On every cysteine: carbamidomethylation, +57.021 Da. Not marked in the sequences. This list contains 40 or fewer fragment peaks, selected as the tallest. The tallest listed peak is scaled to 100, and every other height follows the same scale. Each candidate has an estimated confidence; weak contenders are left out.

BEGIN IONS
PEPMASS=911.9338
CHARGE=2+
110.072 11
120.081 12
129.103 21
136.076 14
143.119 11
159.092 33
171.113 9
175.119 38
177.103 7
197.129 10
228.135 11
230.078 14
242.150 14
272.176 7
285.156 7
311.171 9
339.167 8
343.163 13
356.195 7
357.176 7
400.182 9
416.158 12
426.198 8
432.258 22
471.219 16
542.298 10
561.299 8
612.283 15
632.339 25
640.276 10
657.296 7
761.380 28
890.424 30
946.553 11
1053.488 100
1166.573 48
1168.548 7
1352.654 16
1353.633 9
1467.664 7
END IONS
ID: AGLNDWIYEEAEKER, 0.99
Modified residues: none
Elemental formula: C80H119N21O28
Calculated monoisotopic mass: 1821.8533 Da
Share of listed intensity explained: 78%
Cleavages seen: 11 of 14
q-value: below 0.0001
Organism: Neurospora crassa
Precursor neutral mass: 1821.853 Da
Stretches of unproven order: A1-L3, K13-E14
Labelled peaks:
- 136.076: Y immonium
- 143.119: GL-CO internal
- 159.092: W immonium
- 171.113: GL internal
- 175.119: y(1)
- 228.135: LN internal
- 230.078: ND internal
- 242.150: b(3)
- 285.156: GLN internal
- 339.167: b(4)-NH3
- 343.163: LND internal
- 356.195: b(4)
- 400.182: GLND internal
- 416.158: NDW internal
- 432.258: y(3)
- 471.219: b(5)
- 561.299: y(4)
- 632.339: y(5)
- 640.276: b(6)-NH3
- 657.296: b(6)
- 761.380: y(6)
- 890.424: y(7)
- 1053.488: y(8)
- 1166.573: y(9)
- 1352.654: y(10)
- 1467.664: y(11)

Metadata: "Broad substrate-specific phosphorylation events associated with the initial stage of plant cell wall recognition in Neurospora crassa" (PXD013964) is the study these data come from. Material from Neurospora crassa was analysed. Sample details: strain: FGSC 2489; genotype: wild type; medium: Vogel's salts, pre-grown on 2% sucrose; treatment: D-xylose; dose: 2 mM; time: 2 minute. Digestion was done with trypsin. The spectra were recorded on Q Exactive.